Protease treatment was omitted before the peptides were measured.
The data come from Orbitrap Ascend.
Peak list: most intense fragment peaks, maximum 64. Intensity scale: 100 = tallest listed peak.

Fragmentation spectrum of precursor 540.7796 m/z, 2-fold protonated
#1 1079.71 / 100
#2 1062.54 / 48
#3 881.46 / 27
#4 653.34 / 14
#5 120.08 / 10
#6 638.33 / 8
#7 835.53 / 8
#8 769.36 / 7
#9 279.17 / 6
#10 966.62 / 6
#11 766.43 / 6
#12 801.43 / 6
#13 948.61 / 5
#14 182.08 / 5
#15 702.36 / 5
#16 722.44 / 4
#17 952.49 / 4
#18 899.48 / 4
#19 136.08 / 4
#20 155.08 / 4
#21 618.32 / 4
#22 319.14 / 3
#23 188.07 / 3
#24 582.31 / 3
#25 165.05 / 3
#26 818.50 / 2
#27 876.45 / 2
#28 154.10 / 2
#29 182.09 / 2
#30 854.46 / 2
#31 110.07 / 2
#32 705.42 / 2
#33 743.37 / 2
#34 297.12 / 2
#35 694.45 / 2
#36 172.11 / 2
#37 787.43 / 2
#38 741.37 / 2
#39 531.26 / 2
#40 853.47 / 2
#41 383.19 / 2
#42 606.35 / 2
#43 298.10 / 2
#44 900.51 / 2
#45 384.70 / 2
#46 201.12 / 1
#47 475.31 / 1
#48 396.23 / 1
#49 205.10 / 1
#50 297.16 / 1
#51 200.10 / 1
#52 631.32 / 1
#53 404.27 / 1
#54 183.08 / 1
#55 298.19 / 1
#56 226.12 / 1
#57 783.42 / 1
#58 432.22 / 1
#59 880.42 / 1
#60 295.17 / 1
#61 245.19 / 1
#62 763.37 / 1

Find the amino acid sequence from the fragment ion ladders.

Neutral mass 1079.545 Da (precursor m/z 540.7796, 2+).

y ladder (C-terminus first), start = water + proton (19.018):
y1 182.08: +163.06 = Y
y2 295.17: +113.09 = L/I
y4 582.31: +287.14 = a gap that fits M + R, or T + W (order open)
y5 653.34: +71.03 = A
y6 766.43: +113.09 = L/I
y7 881.46: +115.03 = D
y8 952.49: +71.03 = A
Subtract the last y ion from the whole peptide (MH+): 128.06 = Q

b ladder (N-terminus first), start = proton (1.007):
b2 200.10: +199.09 = a gap that fits A + Q (order open)
b? 899.48: +699.38 = an unresolved gap
Last b ion to MH+ minus water: 163.06 = Y

What the steps support is QADLA[gap 287.14]LY; they leave the rest open. L is written for L/I.

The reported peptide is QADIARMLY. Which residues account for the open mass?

287.14 = RM (calculated 287.142)
Its calculated mass is 1079.543 Da, and the precursor gives 1079.545.

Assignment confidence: 0.99
Peak identities: 182.08 y1; 295.17 y2; 582.31 y4; 653.34 y5; 766.43 y6; 881.46 y7; 952.49 y8; 200.10 b2; 899.48 b8; 432.22 y7-H2O^2+; 182.09 b2-H2O; 183.08 b2-NH3; 297.12 b3-H2O; 298.10 b3-NH3; 638.33 b6-NH3; 384.70 b7-H2O^2+; 172.11 a2; 136.08 immonium Y